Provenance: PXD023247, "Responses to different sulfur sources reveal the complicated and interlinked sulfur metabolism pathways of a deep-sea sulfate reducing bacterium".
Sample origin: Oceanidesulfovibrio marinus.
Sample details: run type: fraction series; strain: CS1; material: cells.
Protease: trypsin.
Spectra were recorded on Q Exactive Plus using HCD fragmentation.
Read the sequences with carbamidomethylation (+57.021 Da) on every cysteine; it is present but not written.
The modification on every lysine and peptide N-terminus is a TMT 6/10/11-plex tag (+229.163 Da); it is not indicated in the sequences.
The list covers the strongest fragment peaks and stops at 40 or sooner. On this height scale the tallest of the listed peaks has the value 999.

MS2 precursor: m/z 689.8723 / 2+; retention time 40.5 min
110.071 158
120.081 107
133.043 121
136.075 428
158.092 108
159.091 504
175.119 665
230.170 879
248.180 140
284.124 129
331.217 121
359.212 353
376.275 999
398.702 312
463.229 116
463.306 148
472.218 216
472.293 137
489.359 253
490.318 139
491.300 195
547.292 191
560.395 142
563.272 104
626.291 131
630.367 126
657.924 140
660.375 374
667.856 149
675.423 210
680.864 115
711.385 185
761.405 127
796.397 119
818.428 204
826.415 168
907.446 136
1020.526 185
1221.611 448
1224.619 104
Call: ELSAMGWTVR, 0.99
Modifications: only the fixed ones; Calculated monoisotopic mass: 1377.7278 Da; Mass error: +1.7 ppm; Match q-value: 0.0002; From protein: Uncharacterized protein (E8L03_20605, A0ABX6NKF5); Stretches of unproven order: S3-A4, W7-V9
Peak annotations:
110.071 158 ?
120.081 107 ?
133.043 121 ?
136.075 428 ?
158.092 108 y1-17
159.091 504 imm W
175.119 665 y1
230.170 879 whole tag
248.180 140 ?
284.124 129 ?
331.217 121 a1
359.212 353 b1
376.275 999 ?
398.702 312 ?
463.229 116 ?
463.306 148 ?
472.218 216 ?
472.293 137 b2
489.359 253 ?
490.318 139 ?
491.300 195 ?
547.292 191 ?
560.395 142 ?
563.272 104 ?
626.291 131 ?
630.367 126 b4
657.924 140 ?
660.375 374 ?
667.856 149 ?
675.423 210 ?
680.864 115 parent-18(2+)
711.385 185 ?
761.405 127 b5
796.397 119 ?
818.428 204 b6
826.415 168 ?
907.446 136 y8
1020.526 185 y9
1221.611 448 ?
1224.619 104 ?